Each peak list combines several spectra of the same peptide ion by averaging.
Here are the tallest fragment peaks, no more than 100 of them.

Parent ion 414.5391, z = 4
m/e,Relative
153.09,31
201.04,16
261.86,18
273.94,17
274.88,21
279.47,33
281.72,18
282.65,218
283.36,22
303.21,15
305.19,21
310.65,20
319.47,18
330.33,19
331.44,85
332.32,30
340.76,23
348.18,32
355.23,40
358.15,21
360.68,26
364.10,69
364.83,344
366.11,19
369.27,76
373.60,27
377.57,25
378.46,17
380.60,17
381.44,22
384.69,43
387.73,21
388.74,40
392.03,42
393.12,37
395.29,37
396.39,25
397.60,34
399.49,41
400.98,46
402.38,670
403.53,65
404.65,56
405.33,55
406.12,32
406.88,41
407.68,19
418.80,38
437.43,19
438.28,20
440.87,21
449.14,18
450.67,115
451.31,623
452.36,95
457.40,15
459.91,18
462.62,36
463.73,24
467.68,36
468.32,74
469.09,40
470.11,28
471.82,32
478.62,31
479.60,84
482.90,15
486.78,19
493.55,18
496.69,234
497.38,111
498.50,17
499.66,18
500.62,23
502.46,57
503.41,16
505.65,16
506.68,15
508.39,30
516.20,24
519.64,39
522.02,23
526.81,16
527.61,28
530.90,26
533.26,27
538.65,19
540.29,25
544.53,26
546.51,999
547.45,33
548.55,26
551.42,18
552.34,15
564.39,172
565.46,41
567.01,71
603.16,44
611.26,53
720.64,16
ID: (itraq8)-K(itraq8)VVGVIK(itraq8) (99%)
Formula: C56[13C]21H139N18[15N]3O17
Matched intensity: 37%
Bonds covered: 3 of 6
Residues whose order the peaks leave open: K1-G4
Annotation:
mz,ion
282.65,y2++
451.31,y1
452.36,y1 M+1
496.69,b4++
546.51,b5++
564.39,y2
565.46,y2 M+1

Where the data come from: The sample analysed here came from Arabidopsis thaliana. Ion dissociation was performed by CID. Fragment tolerance: 0.5 m/z.